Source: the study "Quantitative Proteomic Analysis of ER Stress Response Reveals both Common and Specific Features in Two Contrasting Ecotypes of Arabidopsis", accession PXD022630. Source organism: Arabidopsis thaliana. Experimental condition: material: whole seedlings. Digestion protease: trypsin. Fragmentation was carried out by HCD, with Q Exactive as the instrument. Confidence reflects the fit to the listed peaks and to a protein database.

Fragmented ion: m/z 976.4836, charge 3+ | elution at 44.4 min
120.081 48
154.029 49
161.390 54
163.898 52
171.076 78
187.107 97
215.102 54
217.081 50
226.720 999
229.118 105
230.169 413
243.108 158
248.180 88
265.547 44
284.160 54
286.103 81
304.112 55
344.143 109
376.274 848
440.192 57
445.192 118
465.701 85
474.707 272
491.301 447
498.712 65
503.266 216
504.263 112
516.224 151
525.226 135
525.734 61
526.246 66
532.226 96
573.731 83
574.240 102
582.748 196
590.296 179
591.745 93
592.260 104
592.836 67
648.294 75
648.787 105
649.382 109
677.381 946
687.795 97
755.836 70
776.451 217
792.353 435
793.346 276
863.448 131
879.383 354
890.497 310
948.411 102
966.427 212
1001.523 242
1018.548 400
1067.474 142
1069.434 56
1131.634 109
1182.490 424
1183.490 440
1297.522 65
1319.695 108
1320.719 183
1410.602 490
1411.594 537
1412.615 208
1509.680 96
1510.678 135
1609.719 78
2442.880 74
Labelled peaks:
y1+ +K[TMT6plex] 376.274
y2+ +D 491.301
y3+ +W 677.381
y4+ +V 776.451
y5+ +N 890.497
y6+ +Q 1018.548
y7+ +I 1131.634
y9+ +ST 1319.695
b3+ +[TMT6plex]-SGE 503.266
b4+ +S 590.296
b6+ +SD 792.353
b7+ +S 879.383
b8+ +S 966.427
b9+ +T 1067.474
b10+ +D 1182.490
b12+ +LD 1410.602
b13+ +V 1509.680
y6-NH3+ 1001.523
b8-H2O+ 948.411
internal VS 187.107
internal DV 215.102
internal ES 217.081
internal DL 229.118
internal QN 243.108
internal ESS-H2O 286.103
internal ESS 304.112
internal DLD 344.143
internal TDLD 445.192
tag ion 230.169
b3+ isotope 504.263
b6+ isotope 793.346
b10+ isotope 1183.490
b12+ isotope 1411.594
b12+ 2nd isotope 1412.615
b13+ isotope 1510.678
Candidate peptides:
1. [TMT6plex]-SGESSDSSTDLDVVSTIQNVWDK[TMT6plex] (confidence 99%)
Modifications: a TMT 6/10/11-plex tag on the N-terminus and a TMT 6/10/11-plex tag on K23
Molecular formula: C118[13C]8H201N29[15N]2O48
Theoretical neutral mass: 2926.4449 Da
Share of listed intensity explained: 69%
Bonds covered: 17 of 22
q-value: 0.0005
Measured neutral mass: 2926.429 Da
Termini: one end was not made by the enzyme